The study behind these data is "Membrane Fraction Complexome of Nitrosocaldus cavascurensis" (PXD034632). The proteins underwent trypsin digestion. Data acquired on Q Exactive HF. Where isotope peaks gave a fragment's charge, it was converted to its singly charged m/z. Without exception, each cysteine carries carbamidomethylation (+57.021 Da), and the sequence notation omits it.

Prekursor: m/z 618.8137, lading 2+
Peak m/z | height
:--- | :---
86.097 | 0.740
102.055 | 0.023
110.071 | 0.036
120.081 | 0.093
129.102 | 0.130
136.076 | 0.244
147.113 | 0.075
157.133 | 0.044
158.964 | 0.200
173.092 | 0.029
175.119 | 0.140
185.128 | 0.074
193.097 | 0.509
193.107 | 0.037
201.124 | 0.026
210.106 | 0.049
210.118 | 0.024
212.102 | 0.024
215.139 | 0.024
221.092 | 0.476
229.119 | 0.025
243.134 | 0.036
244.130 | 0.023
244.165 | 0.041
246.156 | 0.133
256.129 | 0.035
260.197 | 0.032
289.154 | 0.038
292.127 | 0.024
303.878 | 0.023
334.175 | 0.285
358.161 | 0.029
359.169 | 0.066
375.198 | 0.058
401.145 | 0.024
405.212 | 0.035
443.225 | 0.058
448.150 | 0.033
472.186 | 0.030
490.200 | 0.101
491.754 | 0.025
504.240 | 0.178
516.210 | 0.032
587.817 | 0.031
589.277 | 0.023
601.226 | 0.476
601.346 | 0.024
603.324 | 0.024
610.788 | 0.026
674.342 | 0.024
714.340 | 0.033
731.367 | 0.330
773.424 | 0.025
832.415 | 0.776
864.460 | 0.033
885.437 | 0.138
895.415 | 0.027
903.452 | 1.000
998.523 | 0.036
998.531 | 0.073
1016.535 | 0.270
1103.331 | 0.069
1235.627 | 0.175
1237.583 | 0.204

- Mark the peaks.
  - 86.097: immonium L/I
- 102.055: immonium E
- 136.076: immonium Y
- 157.133: internal-LA-CO
- 173.092: internal-AT
- 175.119: y1
- 185.128: internal-LA
- 193.097: a2
- 215.139: internal-LE-CO
- 221.092: b2
- 243.134: internal-LE
- 246.156: y2
- 334.175: b3
- 375.198: y3
- 405.212: b4
- 443.225: y8-H2O(2+)
- 504.240: y4
- 714.340: y6-NH3
- 731.367: y6
- 832.415: y7
- 885.437: y8-H2O
- 903.452: y8
- 998.523: y9-H2O
- 1016.535: y9

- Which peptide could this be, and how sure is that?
  GYLATNLEEAR
Confidence: 99%
Also possible: -

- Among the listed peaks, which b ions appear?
  b2, b3 and b4.

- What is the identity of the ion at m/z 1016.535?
  The peak at m/z 1016.535 is the ion y9, which here means the last 9 residues (LATNLEEAR), charge 1+.

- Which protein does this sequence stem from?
  Succinyl-CoA ligase (ADP-forming) beta subunit (sucC, A0A2K5AQJ1), residues 25 to 35.

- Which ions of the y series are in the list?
  y1, y2, y3, y4, y6, y7, y8 and y9.